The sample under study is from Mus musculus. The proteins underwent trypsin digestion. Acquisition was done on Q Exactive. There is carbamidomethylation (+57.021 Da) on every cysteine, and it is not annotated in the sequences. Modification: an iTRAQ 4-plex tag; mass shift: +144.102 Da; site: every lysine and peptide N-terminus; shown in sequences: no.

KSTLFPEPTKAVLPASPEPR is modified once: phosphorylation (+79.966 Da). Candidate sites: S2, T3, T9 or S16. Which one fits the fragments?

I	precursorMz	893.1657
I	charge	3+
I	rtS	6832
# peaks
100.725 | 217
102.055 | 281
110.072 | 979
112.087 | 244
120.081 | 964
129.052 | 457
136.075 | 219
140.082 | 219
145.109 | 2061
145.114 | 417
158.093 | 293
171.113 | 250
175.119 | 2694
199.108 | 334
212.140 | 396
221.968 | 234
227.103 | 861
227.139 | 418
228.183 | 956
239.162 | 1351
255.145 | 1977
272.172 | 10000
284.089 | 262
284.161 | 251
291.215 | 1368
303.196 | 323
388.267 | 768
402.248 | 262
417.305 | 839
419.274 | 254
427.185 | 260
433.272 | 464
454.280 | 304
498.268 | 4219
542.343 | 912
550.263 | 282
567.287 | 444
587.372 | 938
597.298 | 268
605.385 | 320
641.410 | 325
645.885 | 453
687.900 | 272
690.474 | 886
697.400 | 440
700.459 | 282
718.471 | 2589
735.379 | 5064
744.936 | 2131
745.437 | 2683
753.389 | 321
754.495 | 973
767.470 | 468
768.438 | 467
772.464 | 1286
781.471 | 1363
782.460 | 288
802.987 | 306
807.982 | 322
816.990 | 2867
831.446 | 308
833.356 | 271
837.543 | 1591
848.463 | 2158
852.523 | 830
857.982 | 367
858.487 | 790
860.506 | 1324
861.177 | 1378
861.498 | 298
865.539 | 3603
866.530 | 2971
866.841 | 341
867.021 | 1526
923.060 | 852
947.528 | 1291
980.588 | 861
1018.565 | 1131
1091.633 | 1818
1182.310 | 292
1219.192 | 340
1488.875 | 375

The evidence from b10^2+ at 781.471, b11^2+ at 816.990 and b12^2+ at 866.530 fits S16 and not T9. When tested against b11^2+ at 816.990, b5 at 865.539 and b12^2+ at 866.530, the placement at S16 holds and the placement at T3 does not. Fits S16, not S2: b11^2+ at 816.990, b5 at 865.539 and b12^2+ at 866.530. It sits on S16: KSTLFPEPTKAVLPAS[Phospho]PEPR.

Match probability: 0.99
Assigned peaks: 175.119 -> y1, 272.172 -> y2, 498.268 -> y4, 833.356 -> y7, 417.305 -> b1, 605.385 -> b3, 303.196 -> b3^2+, 718.471 -> b4, 865.539 -> b5, 433.272 -> b5^2+, 1091.633 -> b7, 781.471 -> b10^2+, 816.990 -> b11^2+, 866.530 -> b12^2+, 923.060 -> b13^2+, 158.093 -> y1-NH3, 255.145 -> y2-NH3, 567.287 -> y5-H3PO4, 735.379 -> y7-H3PO4, 848.463 -> y8-H3PO4, 947.528 -> y9-H3PO4, 1018.565 -> y10-H3PO4, 550.263 -> y10-NH3^2+, 645.885 -> y11-H3PO4^2+, 1488.875 -> y13-H3PO4, 744.936 -> y13-H3PO4^2+, 857.982 -> y15-H3PO4^2+, 587.372 -> b3-H2O, 700.459 -> b4-H2O, 772.464 -> b10-H2O^2+, 807.982 -> b11-H2O^2+, 690.474 -> a4, 837.543 -> a5, 860.506 -> precursor-H3PO4^3+, 171.113 -> internal AV, 199.108 -> internal PT, 227.103 -> internal PE, 542.343 -> internal PTKA, 641.410 -> internal PTKAV, 697.400 -> internal PEPTK, 754.495 -> internal PTKAVL, 768.438 -> internal PEPTKA, 102.055 -> immonium E, 112.087 -> immonium R-NH3, 120.081 -> immonium F, 145.109 -> whole tag, 745.437 -> y13-H3PO4^2+ isotope